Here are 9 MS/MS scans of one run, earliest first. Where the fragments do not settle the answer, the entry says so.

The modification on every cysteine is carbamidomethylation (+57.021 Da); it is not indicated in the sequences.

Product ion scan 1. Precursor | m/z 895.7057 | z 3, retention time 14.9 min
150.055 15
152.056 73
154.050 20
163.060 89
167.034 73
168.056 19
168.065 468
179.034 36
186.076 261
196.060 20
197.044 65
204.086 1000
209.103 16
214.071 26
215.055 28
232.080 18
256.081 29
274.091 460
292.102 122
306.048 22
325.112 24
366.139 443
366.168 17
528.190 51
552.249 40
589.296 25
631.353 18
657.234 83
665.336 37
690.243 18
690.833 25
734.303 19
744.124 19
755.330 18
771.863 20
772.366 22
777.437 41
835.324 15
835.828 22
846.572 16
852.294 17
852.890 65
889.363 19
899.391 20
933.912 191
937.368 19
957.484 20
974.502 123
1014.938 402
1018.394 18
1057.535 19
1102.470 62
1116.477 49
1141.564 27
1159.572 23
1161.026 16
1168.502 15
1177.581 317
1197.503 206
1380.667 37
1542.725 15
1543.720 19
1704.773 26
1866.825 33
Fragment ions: 631.353 = y5; 552.249 = b5; 665.336 = b6 +I; 168.065 = HexNAc-2H2O oxonium; 186.076 = HexNAc-H2O oxonium; 204.086 = HexNAc oxonium; 274.091 = NeuAc-H2O oxonium; 292.102 = NeuAc oxonium; 366.139 = HexHexNAc oxonium; 528.190 = Hex2HexNAc oxonium; 589.296 = Y1++; 657.234 = HexHexNAcNeuAc oxonium; 690.833 = Y2++; 771.863 = Y3++; 852.890 = Y4++; 933.912 = Y5++; 974.502 = Y0; 1177.581 = Y1; 1380.667 = Y2; 1542.725 = Y3; 1704.773 = Y4; 1866.825 = Y5; 209.103 = internal HA; 772.366 = Y3++ iso1; 1543.720 = Y3 iso1
Candidate: N[Glycan:HexNAc3Hex5NeuAc1]QTHAIYK, good

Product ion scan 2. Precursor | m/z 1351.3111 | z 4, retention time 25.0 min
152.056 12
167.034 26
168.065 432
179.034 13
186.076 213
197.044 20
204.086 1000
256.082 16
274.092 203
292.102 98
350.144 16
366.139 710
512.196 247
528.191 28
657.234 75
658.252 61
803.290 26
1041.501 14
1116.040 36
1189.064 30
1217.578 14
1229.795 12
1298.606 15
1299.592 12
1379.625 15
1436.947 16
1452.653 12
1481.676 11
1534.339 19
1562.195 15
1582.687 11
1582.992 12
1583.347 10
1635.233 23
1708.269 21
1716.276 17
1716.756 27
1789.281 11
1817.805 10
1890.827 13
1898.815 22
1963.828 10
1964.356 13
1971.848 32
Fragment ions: none
Candidate: unknown

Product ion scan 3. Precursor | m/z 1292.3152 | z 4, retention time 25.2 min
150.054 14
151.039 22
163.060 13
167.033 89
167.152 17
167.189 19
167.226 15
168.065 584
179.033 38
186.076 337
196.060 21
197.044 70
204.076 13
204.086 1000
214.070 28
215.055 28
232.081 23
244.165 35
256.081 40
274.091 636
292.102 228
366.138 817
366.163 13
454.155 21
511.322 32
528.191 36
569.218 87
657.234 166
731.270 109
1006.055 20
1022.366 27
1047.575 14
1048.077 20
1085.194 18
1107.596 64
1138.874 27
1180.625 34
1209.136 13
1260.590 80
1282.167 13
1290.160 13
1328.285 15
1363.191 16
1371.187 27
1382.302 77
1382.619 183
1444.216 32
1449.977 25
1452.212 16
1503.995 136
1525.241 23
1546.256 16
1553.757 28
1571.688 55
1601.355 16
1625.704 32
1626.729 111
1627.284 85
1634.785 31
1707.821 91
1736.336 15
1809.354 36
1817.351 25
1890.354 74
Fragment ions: none
Candidate: no peptide assigned

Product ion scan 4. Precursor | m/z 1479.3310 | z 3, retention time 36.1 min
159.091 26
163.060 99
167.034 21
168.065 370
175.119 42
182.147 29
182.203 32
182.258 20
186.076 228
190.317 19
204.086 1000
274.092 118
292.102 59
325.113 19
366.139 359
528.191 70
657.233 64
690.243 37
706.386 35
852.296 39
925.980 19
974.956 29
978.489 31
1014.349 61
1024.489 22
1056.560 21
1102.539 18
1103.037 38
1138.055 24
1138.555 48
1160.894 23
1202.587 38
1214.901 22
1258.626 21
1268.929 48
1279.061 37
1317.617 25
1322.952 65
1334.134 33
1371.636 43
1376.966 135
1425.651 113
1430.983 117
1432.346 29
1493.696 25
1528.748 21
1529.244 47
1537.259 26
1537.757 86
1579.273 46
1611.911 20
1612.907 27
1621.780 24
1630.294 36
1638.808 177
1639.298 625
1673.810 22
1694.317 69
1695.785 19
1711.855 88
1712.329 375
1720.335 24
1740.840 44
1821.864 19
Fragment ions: none
Candidate: unknown

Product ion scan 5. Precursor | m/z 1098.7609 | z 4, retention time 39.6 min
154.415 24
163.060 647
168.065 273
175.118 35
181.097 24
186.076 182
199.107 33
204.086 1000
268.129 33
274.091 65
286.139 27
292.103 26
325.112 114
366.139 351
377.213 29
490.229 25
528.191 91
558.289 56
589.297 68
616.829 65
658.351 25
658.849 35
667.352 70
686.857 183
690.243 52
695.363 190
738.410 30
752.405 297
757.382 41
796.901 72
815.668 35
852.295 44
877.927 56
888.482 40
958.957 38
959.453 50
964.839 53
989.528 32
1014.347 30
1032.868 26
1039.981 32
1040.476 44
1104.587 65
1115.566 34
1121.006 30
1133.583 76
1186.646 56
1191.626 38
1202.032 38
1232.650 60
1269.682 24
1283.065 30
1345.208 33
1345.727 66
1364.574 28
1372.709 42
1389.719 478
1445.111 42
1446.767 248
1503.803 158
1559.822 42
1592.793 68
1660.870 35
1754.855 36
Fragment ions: none
Candidate: unassigned

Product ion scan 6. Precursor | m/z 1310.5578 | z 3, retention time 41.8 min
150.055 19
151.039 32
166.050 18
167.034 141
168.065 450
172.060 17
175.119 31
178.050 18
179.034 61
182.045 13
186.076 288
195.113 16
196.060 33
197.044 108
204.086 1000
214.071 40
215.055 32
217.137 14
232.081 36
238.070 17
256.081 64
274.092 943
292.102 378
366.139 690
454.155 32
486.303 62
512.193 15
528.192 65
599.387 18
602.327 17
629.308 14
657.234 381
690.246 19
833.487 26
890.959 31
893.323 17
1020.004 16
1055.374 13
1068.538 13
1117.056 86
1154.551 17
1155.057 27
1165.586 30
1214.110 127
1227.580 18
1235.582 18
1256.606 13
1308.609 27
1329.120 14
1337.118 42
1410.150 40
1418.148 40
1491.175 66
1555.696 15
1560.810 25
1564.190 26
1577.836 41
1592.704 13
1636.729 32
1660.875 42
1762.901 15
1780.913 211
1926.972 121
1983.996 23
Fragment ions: 175.119 = y1 +R; 486.303 = y4 +PTL; 599.387 = y5 +L; 833.487 = y7 +SF; 217.137 = a2; 168.065 = HexNAc-2H2O oxonium; 186.076 = HexNAc-H2O oxonium; 204.086 = HexNAc oxonium; 274.092 = NeuAc-H2O oxonium; 292.102 = NeuAc oxonium; 366.139 = HexHexNAc oxonium; 512.193 = HexHexNAcFuc oxonium; 528.192 = Hex2HexNAc oxonium; 657.234 = HexHexNAcNeuAc oxonium; 890.959 = Y1++; 1154.551 = Y4++; 1235.582 = Y5++; 1577.836 = Y0; 1780.913 = Y1; 1926.972 = Y1+Fuc; 1983.996 = Y2; 1155.057 = Y4++ iso1
Candidate: MIEN[Glycan:HexNAc4Hex5Fuc1NeuAc2]GSLSFLPTLR via the M+1 peak, good

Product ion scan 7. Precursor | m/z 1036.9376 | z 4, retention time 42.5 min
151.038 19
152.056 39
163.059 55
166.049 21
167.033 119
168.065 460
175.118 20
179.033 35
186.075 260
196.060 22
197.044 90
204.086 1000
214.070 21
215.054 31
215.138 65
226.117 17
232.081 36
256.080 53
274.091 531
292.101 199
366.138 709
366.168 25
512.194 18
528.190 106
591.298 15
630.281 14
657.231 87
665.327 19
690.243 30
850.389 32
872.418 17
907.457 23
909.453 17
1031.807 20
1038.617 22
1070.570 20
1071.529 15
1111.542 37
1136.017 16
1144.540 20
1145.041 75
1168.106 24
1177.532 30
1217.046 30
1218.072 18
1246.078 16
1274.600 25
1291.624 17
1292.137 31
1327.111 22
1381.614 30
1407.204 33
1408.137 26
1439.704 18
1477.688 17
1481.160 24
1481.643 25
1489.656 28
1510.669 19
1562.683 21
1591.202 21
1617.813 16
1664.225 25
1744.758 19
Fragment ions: 175.118 = y1 +R; 665.327 = b6; 907.457 = b8 +LE; 1111.542 = b10 +GF; 630.281 = y6-NH3; 1291.624 = b12-H2O; 168.065 = HexNAc-2H2O oxonium; 186.075 = HexNAc-H2O oxonium; 204.086 = HexNAc oxonium; 274.091 = NeuAc-H2O oxonium; 292.101 = NeuAc oxonium; 366.138 = HexHexNAc oxonium; 512.194 = HexHexNAcFuc oxonium; 528.190 = Hex2HexNAc oxonium; 657.231 = HexHexNAcNeuAc oxonium; 1144.540 = Y1++; 1246.078 = Y2++; 1327.111 = Y3++; 1408.137 = Y4++
Candidate: LDAFFALEGFPTEPN[Glycan:HexNAc4Hex5Fuc1NeuAc1]SSSR, good

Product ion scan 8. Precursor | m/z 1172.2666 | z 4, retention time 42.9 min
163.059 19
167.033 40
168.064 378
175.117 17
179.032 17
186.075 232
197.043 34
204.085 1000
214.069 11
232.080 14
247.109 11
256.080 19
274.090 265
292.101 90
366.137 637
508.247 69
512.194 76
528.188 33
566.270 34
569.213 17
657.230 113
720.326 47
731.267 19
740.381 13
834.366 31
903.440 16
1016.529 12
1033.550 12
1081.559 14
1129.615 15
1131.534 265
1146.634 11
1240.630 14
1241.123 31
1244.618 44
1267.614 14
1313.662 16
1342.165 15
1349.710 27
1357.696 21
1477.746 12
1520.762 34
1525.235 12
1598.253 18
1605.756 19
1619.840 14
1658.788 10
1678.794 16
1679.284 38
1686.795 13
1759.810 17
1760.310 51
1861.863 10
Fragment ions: 175.117 = y1 +R; 508.247 = y4 +GFE; 720.326 = y6 +PD; 834.366 = y7 +N; 1131.534 = y10 +PSL; 566.270 = y10++; 1244.618 = y11 +L; 1357.696 = y12 +L; 1520.762 = y13 +Y; 1619.840 = y14 +V; 1033.550 = b9; 1146.634 = b10 +L; 740.381 = b7-NH3; 903.440 = b8-NH3; 1016.529 = b9-NH3; 1129.615 = b10-NH3; 168.064 = HexNAc-2H2O oxonium; 186.075 = HexNAc-H2O oxonium; 204.085 = HexNAc oxonium; 274.090 = NeuAc-H2O oxonium; 292.101 = NeuAc oxonium; 366.137 = HexHexNAc oxonium; 512.194 = HexHexNAcFuc oxonium; 528.188 = Hex2HexNAc oxonium; 657.230 = HexHexNAcNeuAc oxonium; 1240.630 = Y1++; 1313.662 = Y1+Fuc++; 1342.165 = Y2++; 1241.123 = Y1++ iso1
Candidate: LLNTTDVYLLPSLNPDGFER, glycosylated (about 2409 Da of glycan, composition uncertain), good

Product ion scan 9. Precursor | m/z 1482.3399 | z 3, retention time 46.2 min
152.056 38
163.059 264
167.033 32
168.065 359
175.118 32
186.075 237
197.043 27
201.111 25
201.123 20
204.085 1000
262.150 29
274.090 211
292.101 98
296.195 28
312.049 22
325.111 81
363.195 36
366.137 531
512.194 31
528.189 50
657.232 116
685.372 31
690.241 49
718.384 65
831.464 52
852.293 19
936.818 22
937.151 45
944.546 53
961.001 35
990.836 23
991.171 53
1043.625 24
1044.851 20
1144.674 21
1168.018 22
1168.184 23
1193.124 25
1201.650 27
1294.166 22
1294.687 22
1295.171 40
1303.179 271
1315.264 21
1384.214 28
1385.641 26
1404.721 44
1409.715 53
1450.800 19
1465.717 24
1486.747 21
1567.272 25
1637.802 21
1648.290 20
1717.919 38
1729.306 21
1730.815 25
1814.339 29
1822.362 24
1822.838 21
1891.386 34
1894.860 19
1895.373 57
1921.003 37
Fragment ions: 175.118 = y1 +R; 262.150 = y2 +S; 363.195 = y3 +T; 718.384 = y6 +NQL; 831.464 = y7 +L; 944.546 = y8 +I; 1043.625 = y9 +V; 1144.674 = y10 +T; 1717.919 = y16; 201.123 = b2 +LS; 685.372 = b6; 296.195 = b3-H2O; 168.065 = HexNAc-2H2O oxonium; 186.075 = HexNAc-H2O oxonium; 204.085 = HexNAc oxonium; 274.090 = NeuAc-H2O oxonium; 292.101 = NeuAc oxonium; 366.137 = HexHexNAc oxonium; 528.189 = Hex2HexNAc oxonium; 657.232 = HexHexNAcNeuAc oxonium; 936.818 = Y2+++; 990.836 = Y3+++; 1044.851 = Y4+++; 1201.650 = Y0++; 1303.179 = Y1++; 1404.721 = Y2++; 937.151 = Y2+++ iso1; 991.171 = Y3+++ iso1
Candidate: LSLLEEPGNGTFTVILNQLTSR with an N-glycan of about 2043 Da, composition not settled, good

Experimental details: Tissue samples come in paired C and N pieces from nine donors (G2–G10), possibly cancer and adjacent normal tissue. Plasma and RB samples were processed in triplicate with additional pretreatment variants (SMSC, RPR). The digestion used trypsin. Which fragmentation method? HCD.